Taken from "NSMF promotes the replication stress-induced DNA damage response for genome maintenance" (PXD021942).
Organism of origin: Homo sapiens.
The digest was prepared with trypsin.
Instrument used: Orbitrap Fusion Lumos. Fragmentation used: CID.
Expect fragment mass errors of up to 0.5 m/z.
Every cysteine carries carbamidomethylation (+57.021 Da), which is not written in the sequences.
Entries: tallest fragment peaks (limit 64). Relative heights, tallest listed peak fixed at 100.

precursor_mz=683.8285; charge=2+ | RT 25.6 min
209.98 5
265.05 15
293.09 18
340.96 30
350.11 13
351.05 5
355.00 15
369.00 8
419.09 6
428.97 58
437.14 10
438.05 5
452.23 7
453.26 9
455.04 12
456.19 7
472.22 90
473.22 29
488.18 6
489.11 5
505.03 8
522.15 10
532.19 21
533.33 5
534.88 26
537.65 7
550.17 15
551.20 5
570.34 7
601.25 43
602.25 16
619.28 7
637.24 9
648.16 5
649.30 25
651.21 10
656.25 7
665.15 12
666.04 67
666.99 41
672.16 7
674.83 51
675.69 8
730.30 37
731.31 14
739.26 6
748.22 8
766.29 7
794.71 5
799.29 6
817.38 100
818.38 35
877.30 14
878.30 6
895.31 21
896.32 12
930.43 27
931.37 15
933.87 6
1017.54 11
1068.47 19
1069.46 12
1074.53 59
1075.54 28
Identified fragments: 472.22 is y4 | 601.25 is y5 | 730.30 is y6 | 817.38 is y7 | 930.43 is y8 | 1017.54 is y9 | 1074.53 is y10 | 537.65 is y10++ | 293.09 is b2 | 350.11 is b3 | 437.14 is b4 | 550.17 is b5 | 637.24 is b6 | 766.29 is b7 | 895.31 is b8 | 799.29 is y7-H2O | 419.09 is b4-H2O | 532.19 is b5-H2O | 619.28 is b6-H2O | 748.22 is b7-H2O | 877.30 is b8-H2O | 265.05 is a2 | 522.15 is a5 | 674.83 is p-H2O++ | 473.22 is y4 13C | 533.33 is b5-H2O 13C | 551.20 is b5 13C | 731.31 is y6 13C | 818.38 is y7 13C | 896.32 is b8 13C | 931.37 is y8 13C | 1075.54 is y10 13C
Best hit: YEGSLSEEPSIR
P(correct): 0.99
Formula: C58H91N15O23
Mass error: +0.9 ppm
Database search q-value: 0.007
Protein match: NMDA receptor synaptonuclear signaling and neuronal migration factor (NSMF, Q6X4W1)
Location: 79-90
Organism: Homo sapiens
Measured neutral mass: 1365.642 Da
Cleavage: one end was not made by the enzyme